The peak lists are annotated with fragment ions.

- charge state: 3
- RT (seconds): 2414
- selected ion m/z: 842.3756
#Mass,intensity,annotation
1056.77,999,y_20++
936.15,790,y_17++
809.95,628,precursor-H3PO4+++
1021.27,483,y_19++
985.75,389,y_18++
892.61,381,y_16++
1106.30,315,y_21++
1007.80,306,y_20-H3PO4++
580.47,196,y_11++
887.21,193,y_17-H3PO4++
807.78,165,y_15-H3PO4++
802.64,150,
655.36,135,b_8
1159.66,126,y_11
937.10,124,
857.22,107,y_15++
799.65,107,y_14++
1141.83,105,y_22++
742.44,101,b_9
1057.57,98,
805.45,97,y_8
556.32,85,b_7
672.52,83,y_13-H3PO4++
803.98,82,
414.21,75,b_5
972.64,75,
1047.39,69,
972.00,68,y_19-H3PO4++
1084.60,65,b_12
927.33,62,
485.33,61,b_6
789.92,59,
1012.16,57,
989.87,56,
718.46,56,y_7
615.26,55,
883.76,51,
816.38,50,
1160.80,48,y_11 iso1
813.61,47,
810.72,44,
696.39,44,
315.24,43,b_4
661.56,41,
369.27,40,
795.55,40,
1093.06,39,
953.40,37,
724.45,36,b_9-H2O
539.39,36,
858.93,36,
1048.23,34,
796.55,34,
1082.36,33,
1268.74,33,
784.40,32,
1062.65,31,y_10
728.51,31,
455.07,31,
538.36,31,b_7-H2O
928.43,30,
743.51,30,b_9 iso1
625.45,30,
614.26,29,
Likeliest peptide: DGAAVAAVSADRDS(+79.97)PPC(+57.02)SGLNATSR
Reliability: probable, 95%
Other contenders: none in contention
Modifications: phosphorylation on S14 and carbamidomethylation on C17
Calculated monoisotopic mass: 2524.1013 Da
Bonds covered: 14 of 24
Organism: Rattus norvegicus
Order taken from the database: D1-A3, D13-S14, P16-C17, G19-R25

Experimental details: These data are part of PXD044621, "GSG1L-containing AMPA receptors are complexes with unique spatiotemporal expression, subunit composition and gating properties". The sample is from Rattus norvegicus. Recorded for this sample: material: brain membranes; extract: affinity purified protein complexes, in-gel tryptic digest. Protein digestion was performed with trypsin. The measurements were made on LTQ Orbitrap Elite. Fragment m/z values are accurate only to about 0.5.